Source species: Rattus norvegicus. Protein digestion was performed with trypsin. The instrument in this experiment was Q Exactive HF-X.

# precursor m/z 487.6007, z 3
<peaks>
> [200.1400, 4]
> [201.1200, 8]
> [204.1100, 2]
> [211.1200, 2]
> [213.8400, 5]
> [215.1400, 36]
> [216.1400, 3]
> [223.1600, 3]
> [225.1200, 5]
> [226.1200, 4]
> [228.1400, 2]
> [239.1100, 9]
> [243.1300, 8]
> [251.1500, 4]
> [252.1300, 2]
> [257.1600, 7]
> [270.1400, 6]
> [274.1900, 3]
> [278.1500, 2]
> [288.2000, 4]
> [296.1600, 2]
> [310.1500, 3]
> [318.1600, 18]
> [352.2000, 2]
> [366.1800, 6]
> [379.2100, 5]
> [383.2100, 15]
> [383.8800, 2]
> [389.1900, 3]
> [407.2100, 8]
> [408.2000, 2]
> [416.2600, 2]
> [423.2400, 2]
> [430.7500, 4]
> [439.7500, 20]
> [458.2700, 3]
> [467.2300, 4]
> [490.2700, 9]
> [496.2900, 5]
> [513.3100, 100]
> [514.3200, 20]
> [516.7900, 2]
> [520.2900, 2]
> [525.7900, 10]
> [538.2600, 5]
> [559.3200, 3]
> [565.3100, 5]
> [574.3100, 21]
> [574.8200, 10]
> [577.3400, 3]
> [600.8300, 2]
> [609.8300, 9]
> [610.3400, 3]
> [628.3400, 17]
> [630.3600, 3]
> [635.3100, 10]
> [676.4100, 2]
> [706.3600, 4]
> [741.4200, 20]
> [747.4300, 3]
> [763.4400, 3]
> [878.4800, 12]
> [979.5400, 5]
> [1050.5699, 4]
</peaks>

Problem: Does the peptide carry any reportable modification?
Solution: Modifications to report: none.

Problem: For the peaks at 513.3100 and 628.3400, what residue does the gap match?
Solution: Difference 115.0300, in line with aspartate (D) (residue mass 115.0269).

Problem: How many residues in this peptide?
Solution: Residues: 13.

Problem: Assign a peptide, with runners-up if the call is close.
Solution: EIAPATHLDPQLR
Confidence in the match: 99%

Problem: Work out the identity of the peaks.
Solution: 215.1400 (a2) | 225.1200 (b2-H2O) | 226.1200 (internal-PQ) | 243.1300 (b2) | 251.1500 (internal-HL) | 257.1600 (y4 2+) | 288.2000 (y2) | 296.1600 (b3-H2O) | 310.1500 (internal-ATH) | 383.2100 (y10 3+) | 416.2600 (y3) | 439.7500 (y7 2+) | 490.2700 (y8 2+) | 496.2900 (y4-NH3) | 513.3100 (y4) | 516.7900 (y9-H2O 2+) | 525.7900 (y9 2+) | 565.3100 (y10-H2O 2+) | 574.3100 (y10 2+) | 600.8300 (y11-H2O 2+) | 609.8300 (y11 2+) | 610.3400 (y5-H2O) | 628.3400 (y5) | 635.3100 (internal-PATHLD) | 741.4200 (y6) | 878.4800 (y7) | 979.5400 (y8) | 1050.5699 (y9)